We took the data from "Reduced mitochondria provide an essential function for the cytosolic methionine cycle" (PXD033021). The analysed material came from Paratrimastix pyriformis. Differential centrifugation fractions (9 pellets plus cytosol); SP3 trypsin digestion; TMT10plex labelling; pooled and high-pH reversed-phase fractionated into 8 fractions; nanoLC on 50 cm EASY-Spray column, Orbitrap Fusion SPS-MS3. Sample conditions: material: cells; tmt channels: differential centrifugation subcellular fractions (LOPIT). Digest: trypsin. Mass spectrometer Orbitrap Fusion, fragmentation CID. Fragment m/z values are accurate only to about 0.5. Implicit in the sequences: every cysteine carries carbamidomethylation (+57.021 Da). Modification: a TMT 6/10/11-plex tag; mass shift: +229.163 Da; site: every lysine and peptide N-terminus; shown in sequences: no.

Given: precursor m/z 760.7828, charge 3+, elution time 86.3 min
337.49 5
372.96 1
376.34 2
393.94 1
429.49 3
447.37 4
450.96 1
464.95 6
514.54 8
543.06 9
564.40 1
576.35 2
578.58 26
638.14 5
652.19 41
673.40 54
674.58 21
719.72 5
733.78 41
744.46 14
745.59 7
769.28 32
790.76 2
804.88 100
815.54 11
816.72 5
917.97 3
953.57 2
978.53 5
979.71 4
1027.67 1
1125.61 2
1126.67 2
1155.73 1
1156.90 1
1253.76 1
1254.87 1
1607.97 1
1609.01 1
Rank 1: KQAAAVGAFYAAPEAK
Certainty: confident, 99%
Elemental formula: C97[13C]12H173N22[15N]3O27 | Precursor error: +0.8 ppm | Explained intensity: 94% | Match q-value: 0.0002 | Protein: Multisubstrate pseudouridine synthase 7 (PAPYR_1242, A0ABQ8USG0) | Location: 710-725 | Measured neutral mass: 2279.327 Da
Peak identities:
337.49 5 y4++
372.96 1 ?
376.34 2 ?
393.94 1 ?
429.49 3 b4++
447.37 4 y2
450.96 1 ?
464.95 6 b5++
514.54 8 b6++
543.06 9 b7++
564.40 1 ?
576.35 2 y3
578.58 26 b8++
638.14 5 ?
652.19 41 b9++
673.40 54 y4
674.58 21 y4 iso1
719.72 5 ?
733.78 41 b10++
744.46 14 y5
745.59 7 y5 iso1
769.28 32 b11++
790.76 2 ?
804.88 100 b12++
815.54 11 y6
816.72 5 y6 iso1
917.97 3 b14++
953.57 2 ?
978.53 5 y7
979.71 4 ?
1027.67 1 b6
1125.61 2 y8
1126.67 2 ?
1155.73 1 b8
1156.90 1 b8 iso1
1253.76 1 y10
1254.87 1 y10 iso1
1607.97 1 b12
1609.01 1 ?